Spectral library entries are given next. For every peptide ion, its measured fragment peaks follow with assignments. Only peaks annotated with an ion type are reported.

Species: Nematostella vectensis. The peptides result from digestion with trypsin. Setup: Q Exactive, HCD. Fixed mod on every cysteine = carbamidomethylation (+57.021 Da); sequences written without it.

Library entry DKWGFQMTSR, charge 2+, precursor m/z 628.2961
826.386  100 "y7+"
226.118  74 "b2-H2O+"
1012.464  74 "y8+"
104.053  44 "imm. M"
120.081  44 "imm. F"
244.129  38 "b2+"
159.092  28 "imm. W"
175.119  25 "y1+"
622.297  19 "y5+"
430.209  19 "b3+"
101.071  15 "imm. Q"
227.102  14 "b2-NH3+"
769.364  13 "y6+"
570.788  13 "y9++"
How sure: 0.99